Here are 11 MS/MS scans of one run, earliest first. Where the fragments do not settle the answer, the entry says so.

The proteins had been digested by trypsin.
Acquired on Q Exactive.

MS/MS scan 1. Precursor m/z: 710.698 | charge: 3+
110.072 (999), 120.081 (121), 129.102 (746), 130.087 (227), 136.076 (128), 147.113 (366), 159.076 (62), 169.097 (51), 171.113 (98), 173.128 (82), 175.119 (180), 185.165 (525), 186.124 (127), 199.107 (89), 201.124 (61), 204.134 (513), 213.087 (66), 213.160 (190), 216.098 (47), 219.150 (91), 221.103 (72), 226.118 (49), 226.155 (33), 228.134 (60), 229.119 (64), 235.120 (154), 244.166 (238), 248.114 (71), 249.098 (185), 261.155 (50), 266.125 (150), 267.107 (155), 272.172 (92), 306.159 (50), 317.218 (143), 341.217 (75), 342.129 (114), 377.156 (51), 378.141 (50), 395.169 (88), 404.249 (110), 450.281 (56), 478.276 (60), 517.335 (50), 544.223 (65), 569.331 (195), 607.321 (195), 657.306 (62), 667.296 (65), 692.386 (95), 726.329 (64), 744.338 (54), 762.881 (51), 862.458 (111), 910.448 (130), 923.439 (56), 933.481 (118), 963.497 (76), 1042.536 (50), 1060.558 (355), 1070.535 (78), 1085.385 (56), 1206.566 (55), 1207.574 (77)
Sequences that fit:
  LVQHQ[+0.9840]PTQHPTSEELSIGK (0.70)
  LVQHQPTQ[+0.9840]HPTSEELSIGK (0.25)
Fragment matches under the best match: y1 147.113, y2 204.134, y3 317.218, y4 404.249, y5 517.335, y8 862.458, y9 963.497, y10 1060.558, b2 213.160, b3 341.217, b4 478.276, b5 607.321, b8 933.481, b9 1070.535, y1-H2O 129.102, y1-NH3 130.087, y2-H2O 186.124, y10-H2O 1042.536, a2 185.165, a4 450.281, internal IG 171.113, internal LS-CO 173.128, internal PT 199.107, internal LS 201.124, internal VQ 228.134, internal HP 235.120, internal QH 266.125, internal HQ[+0.9840] 267.107, internal QHQ[+0.9840] 395.169, internal PTSEE 544.223, internal PTSEEL 657.306, imm(H) 110.072

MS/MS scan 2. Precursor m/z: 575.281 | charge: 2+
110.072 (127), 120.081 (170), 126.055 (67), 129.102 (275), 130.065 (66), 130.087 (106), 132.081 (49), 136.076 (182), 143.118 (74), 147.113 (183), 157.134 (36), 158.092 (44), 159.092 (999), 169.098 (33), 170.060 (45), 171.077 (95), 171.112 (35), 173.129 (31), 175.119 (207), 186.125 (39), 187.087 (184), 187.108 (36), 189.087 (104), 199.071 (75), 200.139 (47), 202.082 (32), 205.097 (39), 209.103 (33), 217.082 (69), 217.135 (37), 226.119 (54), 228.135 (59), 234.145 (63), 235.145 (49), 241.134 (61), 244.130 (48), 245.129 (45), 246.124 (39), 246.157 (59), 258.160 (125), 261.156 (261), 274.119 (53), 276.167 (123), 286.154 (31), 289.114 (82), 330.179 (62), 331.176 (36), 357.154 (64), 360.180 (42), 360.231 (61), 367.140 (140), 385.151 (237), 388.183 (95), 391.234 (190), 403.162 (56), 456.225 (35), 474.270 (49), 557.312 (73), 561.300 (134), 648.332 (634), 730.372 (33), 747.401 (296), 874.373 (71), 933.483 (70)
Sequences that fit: no peptide assigned

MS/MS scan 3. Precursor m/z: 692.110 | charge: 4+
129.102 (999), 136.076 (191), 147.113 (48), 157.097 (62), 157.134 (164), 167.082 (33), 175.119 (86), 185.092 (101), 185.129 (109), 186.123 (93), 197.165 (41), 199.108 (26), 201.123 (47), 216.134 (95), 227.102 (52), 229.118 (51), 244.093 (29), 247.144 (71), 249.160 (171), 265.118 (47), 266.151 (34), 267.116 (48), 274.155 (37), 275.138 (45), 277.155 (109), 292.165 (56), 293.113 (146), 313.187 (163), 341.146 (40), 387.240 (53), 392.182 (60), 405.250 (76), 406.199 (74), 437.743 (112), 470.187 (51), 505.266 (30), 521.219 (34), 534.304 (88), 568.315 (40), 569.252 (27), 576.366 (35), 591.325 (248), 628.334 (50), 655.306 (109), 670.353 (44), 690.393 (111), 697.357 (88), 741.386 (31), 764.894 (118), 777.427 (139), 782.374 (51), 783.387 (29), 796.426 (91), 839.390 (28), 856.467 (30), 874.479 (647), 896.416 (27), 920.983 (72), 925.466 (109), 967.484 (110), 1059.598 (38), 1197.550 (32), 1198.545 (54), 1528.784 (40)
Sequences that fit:
  KYIYEIEPAKPEQDGKPSVGPVYR isolated at M+2 (0.90)
Calculated monoisotopic mass: 2762.4279 Da; Backbone bonds with an ion: 12 of 23
Fragment matches: y1 175.119, y4 534.304, y5 591.325, y6 690.393, y7 777.427, y8 874.479, y8++ 437.743, y10 1059.598, y14 1528.784, y14++ 764.894, b2 292.165, b3 405.250, b4 568.315, b5 697.357, y8-H2O 856.467, b2-H2O 274.155, b2-NH3 275.138, b3-H2O 387.240, internal KPS 313.187, internal IYE 406.199, internal PEQD 470.187, internal PEQDGK 655.306, imm(Y) 136.076

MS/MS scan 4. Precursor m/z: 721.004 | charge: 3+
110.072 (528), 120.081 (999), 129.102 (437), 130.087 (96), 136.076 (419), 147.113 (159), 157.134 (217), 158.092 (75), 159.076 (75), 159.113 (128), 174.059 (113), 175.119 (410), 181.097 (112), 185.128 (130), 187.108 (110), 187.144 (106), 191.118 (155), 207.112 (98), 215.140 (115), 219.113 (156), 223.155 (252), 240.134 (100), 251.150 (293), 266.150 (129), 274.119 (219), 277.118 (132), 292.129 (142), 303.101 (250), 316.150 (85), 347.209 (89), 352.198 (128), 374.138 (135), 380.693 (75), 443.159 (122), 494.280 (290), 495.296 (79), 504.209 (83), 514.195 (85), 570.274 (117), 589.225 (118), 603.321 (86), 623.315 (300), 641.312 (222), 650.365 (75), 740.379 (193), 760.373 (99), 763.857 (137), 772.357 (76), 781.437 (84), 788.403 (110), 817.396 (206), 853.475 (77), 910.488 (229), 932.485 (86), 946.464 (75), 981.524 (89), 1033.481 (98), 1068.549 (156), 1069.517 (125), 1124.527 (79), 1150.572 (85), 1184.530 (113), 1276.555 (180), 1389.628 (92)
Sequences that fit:
  GSFETIHIQDSQ[+0.9840]GHEFATR (0.80)
  GSFETIHIQ[+0.9840]DSQGHEFATR (0.15)
Fragment matches under the best match: y1 175.119, y3 347.209, y4 494.280, y5 623.315, y6 760.373, y6++ 380.693, y7 817.396, y9 1033.481, y11 1276.555, y12 1389.628, y13++ 763.857, b3 292.129, b7 772.357, y1-NH3 158.092, b3-H2O 274.119, b5-H2O 504.209, internal TIH 352.198, imm(H) 110.072, imm(F) 120.081

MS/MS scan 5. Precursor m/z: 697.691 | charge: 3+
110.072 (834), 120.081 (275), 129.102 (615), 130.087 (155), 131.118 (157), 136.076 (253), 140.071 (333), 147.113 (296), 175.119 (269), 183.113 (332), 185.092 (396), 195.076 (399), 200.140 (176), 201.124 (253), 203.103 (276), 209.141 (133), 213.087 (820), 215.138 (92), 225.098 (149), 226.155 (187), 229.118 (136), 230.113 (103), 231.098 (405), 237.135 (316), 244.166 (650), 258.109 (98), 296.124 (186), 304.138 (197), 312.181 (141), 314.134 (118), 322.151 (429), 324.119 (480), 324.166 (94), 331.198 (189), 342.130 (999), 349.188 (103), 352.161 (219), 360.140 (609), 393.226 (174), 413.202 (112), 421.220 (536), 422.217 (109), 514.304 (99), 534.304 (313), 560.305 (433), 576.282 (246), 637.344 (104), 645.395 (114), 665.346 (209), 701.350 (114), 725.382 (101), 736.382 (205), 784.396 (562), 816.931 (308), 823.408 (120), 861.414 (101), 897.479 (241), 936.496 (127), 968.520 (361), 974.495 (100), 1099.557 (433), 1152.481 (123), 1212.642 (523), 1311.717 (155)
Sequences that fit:
  ETEVPSHVLMGISHGNASPK isolated at M+1 (0.80)
Fragment matches: y1 147.113, y2 244.166, y3 331.198, b2 231.098, b3 360.140, y1-H2O 129.102, y1-NH3 130.087, y2-H2O 226.155, b2-H2O 213.087, b3-H2O 342.130, b8-H2O 861.414, b9-H2O 974.495, a2 203.103, internal PSH-H2O 304.138, internal PSH 322.151, internal SHV 324.166, internal EVPS 413.202, internal VPSH 421.220, internal PSHVL 534.304, internal PSHVLM 665.346, imm(H) 110.072

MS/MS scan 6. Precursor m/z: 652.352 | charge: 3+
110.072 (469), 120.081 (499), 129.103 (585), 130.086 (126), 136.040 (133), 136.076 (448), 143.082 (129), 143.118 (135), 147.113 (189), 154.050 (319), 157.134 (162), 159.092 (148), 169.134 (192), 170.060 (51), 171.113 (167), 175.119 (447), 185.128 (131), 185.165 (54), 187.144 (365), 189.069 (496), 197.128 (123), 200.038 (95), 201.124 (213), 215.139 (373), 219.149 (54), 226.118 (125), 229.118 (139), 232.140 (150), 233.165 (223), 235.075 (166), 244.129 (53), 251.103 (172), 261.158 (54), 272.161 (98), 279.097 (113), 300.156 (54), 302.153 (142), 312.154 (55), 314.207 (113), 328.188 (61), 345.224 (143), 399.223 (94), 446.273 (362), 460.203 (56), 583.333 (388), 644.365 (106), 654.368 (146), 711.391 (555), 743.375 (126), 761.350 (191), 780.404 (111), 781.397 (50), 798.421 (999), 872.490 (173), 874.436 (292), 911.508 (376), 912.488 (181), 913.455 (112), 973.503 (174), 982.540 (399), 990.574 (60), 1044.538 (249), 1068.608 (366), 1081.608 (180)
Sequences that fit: no peptide assigned

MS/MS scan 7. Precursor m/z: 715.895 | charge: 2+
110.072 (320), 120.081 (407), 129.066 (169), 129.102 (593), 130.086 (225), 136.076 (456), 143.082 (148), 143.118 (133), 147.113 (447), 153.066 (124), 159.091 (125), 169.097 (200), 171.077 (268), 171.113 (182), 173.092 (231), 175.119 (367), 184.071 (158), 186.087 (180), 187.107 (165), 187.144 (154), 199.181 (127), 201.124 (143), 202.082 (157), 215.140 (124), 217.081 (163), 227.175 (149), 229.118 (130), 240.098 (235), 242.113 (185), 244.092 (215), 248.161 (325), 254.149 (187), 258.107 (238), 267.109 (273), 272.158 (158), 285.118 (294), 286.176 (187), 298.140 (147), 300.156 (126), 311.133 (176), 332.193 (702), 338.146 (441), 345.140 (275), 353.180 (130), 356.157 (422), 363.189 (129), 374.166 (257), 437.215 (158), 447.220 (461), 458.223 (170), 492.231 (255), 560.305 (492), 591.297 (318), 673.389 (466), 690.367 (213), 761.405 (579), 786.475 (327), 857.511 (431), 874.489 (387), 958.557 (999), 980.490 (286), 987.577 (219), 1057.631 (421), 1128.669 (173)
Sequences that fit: no confident match

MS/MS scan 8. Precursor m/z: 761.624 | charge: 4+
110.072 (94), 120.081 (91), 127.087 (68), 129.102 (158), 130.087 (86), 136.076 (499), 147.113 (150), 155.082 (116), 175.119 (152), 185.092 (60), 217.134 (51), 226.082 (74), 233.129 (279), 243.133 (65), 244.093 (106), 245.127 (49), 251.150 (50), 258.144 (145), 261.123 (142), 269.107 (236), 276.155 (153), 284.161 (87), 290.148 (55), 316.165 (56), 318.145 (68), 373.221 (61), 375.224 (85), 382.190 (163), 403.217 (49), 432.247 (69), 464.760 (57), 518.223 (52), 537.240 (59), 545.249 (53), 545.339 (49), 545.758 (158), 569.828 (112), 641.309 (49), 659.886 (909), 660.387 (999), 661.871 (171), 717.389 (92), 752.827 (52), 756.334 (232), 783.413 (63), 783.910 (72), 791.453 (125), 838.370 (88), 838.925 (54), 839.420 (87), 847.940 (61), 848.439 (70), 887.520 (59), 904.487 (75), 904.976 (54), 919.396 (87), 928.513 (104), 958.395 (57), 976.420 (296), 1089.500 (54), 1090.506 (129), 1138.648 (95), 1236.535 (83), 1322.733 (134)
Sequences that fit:
  MHLSATDYGPYLQ[+0.9840]NEPSPLHTTTLVEK (0.70)
  MHLSATDYGPYLQN[+0.9840]EPSPLHTTTLVEK (0.30)
Fragment matches under the best match: y1 147.113, y2 276.155, y3 375.224, y7 791.453, y8 928.513, y8++ 464.760, y10 1138.648, y10++ 569.828, y12 1322.733, y12++ 661.871, y14++ 783.413, y15++ 847.940, b2 269.107, b3 382.190, b6 641.309, b7 756.334, b8 919.396, b9 976.420, b10++ 537.240, b11 1236.535, y1-H2O 129.102, y1-NH3 130.087, y2-H2O 258.144, y13-H2O++ 717.389, y15-H2O++ 838.925, y15-NH3++ 839.420, internal GP-CO 127.087, internal GP 155.082, internal PS 185.092, internal PY-CO 233.129, internal LQ[+0.9840] 243.133, internal Q[+0.9840]N 244.093, internal HL 251.150, internal PY 261.123, internal YGP 318.145, imm(H) 110.072, imm(Y) 136.076, y14++ M+1 783.910, y15++ M+1 848.439

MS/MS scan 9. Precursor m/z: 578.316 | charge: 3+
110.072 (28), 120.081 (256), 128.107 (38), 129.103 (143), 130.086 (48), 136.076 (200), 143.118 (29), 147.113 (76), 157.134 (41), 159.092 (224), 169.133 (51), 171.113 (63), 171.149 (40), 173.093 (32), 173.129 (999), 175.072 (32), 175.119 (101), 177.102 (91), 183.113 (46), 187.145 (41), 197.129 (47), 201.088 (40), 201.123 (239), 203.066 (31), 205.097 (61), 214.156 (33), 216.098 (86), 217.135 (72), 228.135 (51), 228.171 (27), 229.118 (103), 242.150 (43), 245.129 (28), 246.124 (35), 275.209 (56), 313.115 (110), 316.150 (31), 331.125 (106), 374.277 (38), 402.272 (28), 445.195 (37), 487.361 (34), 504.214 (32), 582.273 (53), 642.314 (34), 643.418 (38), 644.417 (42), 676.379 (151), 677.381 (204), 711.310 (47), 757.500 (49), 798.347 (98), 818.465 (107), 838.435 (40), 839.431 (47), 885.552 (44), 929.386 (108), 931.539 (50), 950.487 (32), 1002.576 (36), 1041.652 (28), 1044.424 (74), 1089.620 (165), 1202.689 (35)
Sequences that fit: no confident match

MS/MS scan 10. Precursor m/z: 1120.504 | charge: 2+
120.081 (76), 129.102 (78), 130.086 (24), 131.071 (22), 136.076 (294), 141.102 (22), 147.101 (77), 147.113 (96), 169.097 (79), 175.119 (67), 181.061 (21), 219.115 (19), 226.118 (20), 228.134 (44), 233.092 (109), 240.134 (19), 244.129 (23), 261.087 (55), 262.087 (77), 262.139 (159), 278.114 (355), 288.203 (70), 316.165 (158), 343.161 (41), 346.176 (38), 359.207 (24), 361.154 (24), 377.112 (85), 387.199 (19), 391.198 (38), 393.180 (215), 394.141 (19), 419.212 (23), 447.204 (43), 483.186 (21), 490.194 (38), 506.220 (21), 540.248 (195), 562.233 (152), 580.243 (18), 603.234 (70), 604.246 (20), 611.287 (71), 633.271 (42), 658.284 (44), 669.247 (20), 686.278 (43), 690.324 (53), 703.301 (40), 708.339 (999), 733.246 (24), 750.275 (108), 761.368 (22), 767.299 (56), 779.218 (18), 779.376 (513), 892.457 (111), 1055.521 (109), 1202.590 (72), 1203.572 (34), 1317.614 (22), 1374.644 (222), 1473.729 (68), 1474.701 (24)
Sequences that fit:
  YDIDNMLGDFYIAPAFMDK isolated at M+1 (0.55)
  YDIDN[+0.9840]MLGDFYIAPAFMDK (0.45)
Fragment matches under the best match: y1 147.113, y2 262.139, y3 393.180, y4 540.248, y5 611.287, y6 708.339, y7 779.376, y8 892.457, y9 1055.521, y10 1202.590, y11 1317.614, y12 1374.644, y1-H2O 129.102, y1-NH3 130.086, y2-H2O 244.129, y6-H2O 690.324, y7-H2O 761.368, b2-H2O 261.087, b5-H2O 603.234, internal AP-CO 141.102, internal AP 169.097, internal APA 240.134, internal PAF 316.165, internal IDN 343.161, internal APAF 387.199, internal FMD 394.141, internal PAFM 447.204, internal GDFY 483.186, internal PAFMD 562.233, imm(F) 120.081, imm(Y) 136.076

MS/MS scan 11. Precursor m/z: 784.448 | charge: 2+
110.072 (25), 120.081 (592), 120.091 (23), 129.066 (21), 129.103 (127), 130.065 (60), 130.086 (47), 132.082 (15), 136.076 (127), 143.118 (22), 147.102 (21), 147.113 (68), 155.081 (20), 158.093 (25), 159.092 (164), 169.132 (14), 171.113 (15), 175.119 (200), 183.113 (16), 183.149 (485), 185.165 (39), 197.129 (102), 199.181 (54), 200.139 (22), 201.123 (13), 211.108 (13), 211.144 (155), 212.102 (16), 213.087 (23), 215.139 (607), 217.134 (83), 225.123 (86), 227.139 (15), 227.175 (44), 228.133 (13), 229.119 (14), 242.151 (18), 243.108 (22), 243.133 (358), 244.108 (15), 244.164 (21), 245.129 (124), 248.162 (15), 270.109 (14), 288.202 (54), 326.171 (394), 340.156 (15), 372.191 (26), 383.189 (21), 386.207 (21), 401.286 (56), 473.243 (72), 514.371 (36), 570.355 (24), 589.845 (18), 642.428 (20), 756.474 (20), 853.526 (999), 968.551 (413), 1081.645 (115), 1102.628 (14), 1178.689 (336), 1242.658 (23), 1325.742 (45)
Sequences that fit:
  Q[+0.9840]IFPIDPNQILLR (0.85)
Calculated monoisotopic mass: 1566.8770 Da; Backbone bonds with an ion: 11 of 12
Fragment matches: y1 175.119, y2 288.202, y3 401.286, y4 514.371, y5 642.428, y6 756.474, y7 853.526, y8 968.551, y9 1081.645, y10 1178.689, y10++ 589.845, y11 1325.742, b2 243.133, y1-NH3 158.093, b2-H2O 225.123, b3-H2O 372.191, a2 215.139, internal PI-CO 183.149, internal IL-CO 199.181, internal ID-CO 201.123, internal PI 211.144, internal PN 212.102, internal DP 213.087, internal FP-CO 217.134, internal IL 227.175, internal ID 229.119, internal QI 242.151, internal NQ 243.108, internal FP 245.129, internal PID 326.171, imm(F) 120.081